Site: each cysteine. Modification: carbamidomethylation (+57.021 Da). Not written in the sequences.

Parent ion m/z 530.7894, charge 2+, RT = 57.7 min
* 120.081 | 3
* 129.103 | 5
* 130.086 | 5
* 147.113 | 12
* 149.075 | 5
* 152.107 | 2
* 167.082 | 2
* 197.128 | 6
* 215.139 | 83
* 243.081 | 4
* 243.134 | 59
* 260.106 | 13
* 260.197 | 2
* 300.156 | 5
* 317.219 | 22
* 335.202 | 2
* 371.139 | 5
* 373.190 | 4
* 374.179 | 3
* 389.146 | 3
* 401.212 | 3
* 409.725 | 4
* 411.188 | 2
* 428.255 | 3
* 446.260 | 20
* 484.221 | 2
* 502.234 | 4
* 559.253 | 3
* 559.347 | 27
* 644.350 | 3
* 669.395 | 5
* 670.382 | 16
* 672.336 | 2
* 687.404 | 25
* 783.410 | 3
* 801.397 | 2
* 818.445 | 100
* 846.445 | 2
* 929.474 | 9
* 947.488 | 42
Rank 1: LEMQIEGLK (99%)
Modifications: none | Calculated mass: 1059.5634 Da | Mass error: +0.8 ppm | Specificity: one end was not made by the enzyme | Residues whose order the peaks leave open: none
Peak identities: 129.103 (y1-H2O), 130.086 (y1-NH3), 147.113 (y1), 215.139 (a2), 243.134 (b2), 260.106 (internal MQ), 260.197 (y2), 300.156 (internal IEG), 317.219 (y3), 335.202 (y6-H2O++), 371.139 (internal EMQ-H2O), 373.190 (internal MQI), 374.179 (b3), 389.146 (internal EMQ), 401.212 (y7-NH3++), 409.725 (y7++), 428.255 (y4-H2O), 446.260 (y4), 484.221 (b4-H2O), 502.234 (b4), 559.347 (y5), 669.395 (y6-H2O), 670.382 (y6-NH3), 687.404 (y6), 818.445 (y7), 929.474 (y8-H2O), 947.488 (y8)

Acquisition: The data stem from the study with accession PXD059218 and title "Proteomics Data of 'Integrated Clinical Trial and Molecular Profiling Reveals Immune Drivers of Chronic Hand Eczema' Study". The sample derives from Homo sapiens. Experimental condition: material: skin. Proteolysis: trypsin. Acquisition: HCD on Orbitrap Exploris 480.